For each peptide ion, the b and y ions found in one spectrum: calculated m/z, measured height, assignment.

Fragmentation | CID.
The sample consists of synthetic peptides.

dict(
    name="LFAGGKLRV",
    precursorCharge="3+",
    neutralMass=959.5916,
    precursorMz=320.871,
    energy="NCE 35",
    msms={
    261.16: (11, "b2"),
    287.67: (4, "b6^2+"),
    315.21: (3, "y6^2+"),
    350.73: (96, "y7^2+"),
    387.27: (2, "y3"),
    424.26: (100, "y8^2+")
}
)

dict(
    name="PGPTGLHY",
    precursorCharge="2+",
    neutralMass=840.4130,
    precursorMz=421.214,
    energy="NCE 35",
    msms={
    155.08: (21, "b2"),
    182.08: (26, "y1"),
    252.13: (1, "b3"),
    319.14: (22, "y2"),
    330.68: (88, "b7^2+"),
    344.18: (100, "y6^2+"),
    353.18: (6, "b4"),
    372.69: (4, "y7^2+"),
    410.20: (2, "b5"),
    432.22: (2, "y3"),
    489.25: (19, "y4"),
    523.29: (29, "b6"),
    590.29: (9, "y5"),
    660.35: (21, "b7"),
    687.35: (63, "y6"),
    744.37: (48, "y7")
}
)

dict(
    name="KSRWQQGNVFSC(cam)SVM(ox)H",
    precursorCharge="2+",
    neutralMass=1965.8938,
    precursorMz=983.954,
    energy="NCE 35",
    msms={
    649.24: (7, "y5"),
    686.37: (13, "b5"),
    736.28: (20, "y6"),
    814.43: (20, "b6"),
    832.90: (33, "b14^2+"),
    871.45: (13, "b7"),
    883.34: (47, "y7"),
    906.42: (100, "b15^2+"),
    919.91: (27, "y15^2+"),
    1084.56: (33, "b9"),
    1153.48: (7, "y10"),
    1231.63: (33, "b10"),
    1664.80: (27, "b14")
}
)

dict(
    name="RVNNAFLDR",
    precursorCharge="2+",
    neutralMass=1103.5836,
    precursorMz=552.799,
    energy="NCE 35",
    msms={
    175.12: (38, "y1"),
    256.18: (2, "b2"),
    290.15: (3, "y2"),
    370.22: (5, "b3"),
    403.23: (3, "y3"),
    484.26: (9, "b4"),
    555.30: (3, "b5"),
    621.34: (9, "y5"),
    702.37: (22, "b6"),
    735.38: (5, "y6"),
    815.45: (20, "b7"),
    849.42: (9, "y7"),
    930.48: (100, "b8"),
    948.49: (17, "y8")
}
)